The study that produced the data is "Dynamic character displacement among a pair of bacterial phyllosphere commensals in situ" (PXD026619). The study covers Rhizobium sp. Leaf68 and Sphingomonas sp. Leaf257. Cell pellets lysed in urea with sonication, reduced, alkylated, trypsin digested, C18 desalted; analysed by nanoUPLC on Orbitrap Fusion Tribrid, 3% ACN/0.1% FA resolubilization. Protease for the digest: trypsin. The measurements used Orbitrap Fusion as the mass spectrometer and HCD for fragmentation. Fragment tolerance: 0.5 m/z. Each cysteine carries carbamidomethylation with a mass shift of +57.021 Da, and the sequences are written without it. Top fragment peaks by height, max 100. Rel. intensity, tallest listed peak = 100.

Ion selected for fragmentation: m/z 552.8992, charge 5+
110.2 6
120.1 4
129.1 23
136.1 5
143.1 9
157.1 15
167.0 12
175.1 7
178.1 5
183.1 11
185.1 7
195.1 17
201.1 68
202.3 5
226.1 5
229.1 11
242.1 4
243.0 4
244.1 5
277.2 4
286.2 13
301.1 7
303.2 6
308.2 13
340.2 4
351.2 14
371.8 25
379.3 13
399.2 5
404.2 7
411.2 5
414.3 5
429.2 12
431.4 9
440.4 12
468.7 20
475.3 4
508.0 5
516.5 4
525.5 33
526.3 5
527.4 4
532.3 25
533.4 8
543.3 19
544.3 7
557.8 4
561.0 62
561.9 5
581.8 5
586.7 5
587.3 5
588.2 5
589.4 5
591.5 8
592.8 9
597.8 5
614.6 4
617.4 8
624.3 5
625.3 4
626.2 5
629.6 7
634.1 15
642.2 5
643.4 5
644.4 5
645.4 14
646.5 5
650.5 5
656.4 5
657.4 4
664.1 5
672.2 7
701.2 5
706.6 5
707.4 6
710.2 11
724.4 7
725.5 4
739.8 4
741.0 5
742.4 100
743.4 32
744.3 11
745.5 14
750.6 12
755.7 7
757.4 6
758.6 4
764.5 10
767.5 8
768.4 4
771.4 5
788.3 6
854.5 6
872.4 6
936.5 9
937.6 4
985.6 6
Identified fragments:
mz,ion
742.4,y8
201.1,a2
561.0,y12 2+
525.5,y11 2+
743.4,y8 iso1
371.8,y8 2+
532.3,y6
468.7,y10 2+
157.1,y1-H2O
745.5,y23 3+
645.4,y7
286.2,b3
440.4,y9 2+
229.1,b2
710.2,y16 2+
764.5,b15 2+
936.5,y10
592.8,y19 3+
533.4,y6 iso1
767.5,y17 2+
724.4,y8-H2O
175.1,y1
404.2,y4
872.4,b8
110.2,imm(H)
854.5,b8-H2O
985.6,b9
303.2,y3
771.4,b7
642.2,b6
646.5,y7 iso1
399.2,b4
475.3,y5
937.6,y10 iso1
Suggested sequence: DLGLKDETINKDGGAIAIGHPLGATGAR
Estimated confidence: 99%
Chemical formula: C118H198N36O40 | Calculated monoisotopic mass: 2759.4566 Da | Precursor error: +1.1 ppm | Matched intensity: 56% | Precursor neutral mass: 2759.460 Da